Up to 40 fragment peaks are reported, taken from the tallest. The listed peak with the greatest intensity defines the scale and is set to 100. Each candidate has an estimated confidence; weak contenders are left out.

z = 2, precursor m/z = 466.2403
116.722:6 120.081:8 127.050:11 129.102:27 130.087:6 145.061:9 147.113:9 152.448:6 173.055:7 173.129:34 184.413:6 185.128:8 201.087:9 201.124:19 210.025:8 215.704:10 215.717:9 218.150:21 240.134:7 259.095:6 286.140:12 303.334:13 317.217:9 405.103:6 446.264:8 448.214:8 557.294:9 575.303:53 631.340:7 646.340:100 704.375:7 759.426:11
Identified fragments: 147.113 = y_1+ +K; 218.150 = y_2+ +A; 317.217 = y_3+ +V; 446.264 = y_4+ +E; 575.303 = y_5+ +E; 646.340 = y_6+ +A; 759.426 = y_7+ +L; 173.055 = b_2+ +GD; 286.140 = b_3+ +L; 129.102 = y_1-H2O+; 130.087 = y_1-NH3+; 201.124 = y_2-NH3+; 557.294 = y_5-H2O+; 145.061 = a_2+; 185.128 = int(LA); 201.087 = int(AE); 259.095 = int(EE)
Rank 1: GDLAEEVAK, 0.99
Modified residues: none | Theoretical neutral mass: 930.4658 Da | Backbone bonds with an ion: 7 of 8

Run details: Proteolytic enzyme: trypsin. Instrument for these spectra: Q Exactive HF.